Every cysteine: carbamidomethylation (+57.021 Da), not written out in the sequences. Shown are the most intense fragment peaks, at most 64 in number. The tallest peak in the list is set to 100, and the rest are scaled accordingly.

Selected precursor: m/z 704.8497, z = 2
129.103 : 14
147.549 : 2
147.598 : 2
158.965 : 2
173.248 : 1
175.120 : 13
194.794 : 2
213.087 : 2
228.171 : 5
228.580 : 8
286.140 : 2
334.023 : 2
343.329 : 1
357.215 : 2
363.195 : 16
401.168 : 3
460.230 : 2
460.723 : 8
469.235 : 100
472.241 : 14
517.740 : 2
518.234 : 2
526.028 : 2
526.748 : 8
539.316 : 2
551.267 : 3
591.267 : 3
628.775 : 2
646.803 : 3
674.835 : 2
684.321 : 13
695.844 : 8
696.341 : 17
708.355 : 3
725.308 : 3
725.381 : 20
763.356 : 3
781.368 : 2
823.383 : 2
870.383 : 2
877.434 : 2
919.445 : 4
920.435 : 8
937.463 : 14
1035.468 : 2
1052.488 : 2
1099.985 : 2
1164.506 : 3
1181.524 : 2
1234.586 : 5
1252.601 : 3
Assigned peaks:
| m/z | ion |
|---|---|
| 175.120 | y1 +R |
| 539.316 | y4 +HAR |
| 725.381 | y6 +GE |
| 363.195 | y6++ |
| 937.463 | y8 +PD |
| 469.235 | y8++ |
| 1052.488 | y9 +D |
| 526.748 | y9++ |
| 1181.524 | y10 +E |
| 591.267 | y10++ |
| 228.171 | b2 +VK |
| 357.215 | b3 +E |
| 472.241 | b4 +D |
| 684.321 | b6 +PD |
| 870.383 | b8 +GE |
| 1234.586 | b11 +HAR |
| 708.355 | y6-NH3 |
| 823.383 | y7-NH3 |
| 919.445 | y8-H2O |
| 920.435 | y8-NH3 |
| 460.230 | y8-H2O++ |
| 460.723 | y8-NH3++ |
| 1035.468 | y9-NH3 |
| 517.740 | y9-H2O++ |
| 518.234 | y9-NH3++ |
| 1164.506 | y10-NH3 |
| 646.803 | y11-NH3++ |
| 695.844 | precursor-H2O++ |
| 696.341 | precursor-NH3++ |
| 213.087 | int DP |
Best candidate: VKEDPDGEHARR (firm)
Modifications: none
Formula: C57H93N21O21
Calculated monoisotopic mass: 1407.6855 Da
Precursor mass error: -0.5 ppm
Bonds covered: 6 of 11
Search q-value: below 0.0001
Species: Homo sapiens
Neutral mass: 1407.685 Da
Order not fixed by the main ion series: V1-K2, P5-D6, G7-E8, H9-R11

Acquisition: The sample was taken from Homo sapiens. Sample conditions: material: stress granule immunoprecipitate; genotype: FUS wild type; treatment: anti-GFP pull-down (GFP-G3BP1); stress: sodium arsenite 0.5 mM. Digestion of the proteins employed trypsin. Fragmentation: HCD; instrument: Orbitrap Exploris 480.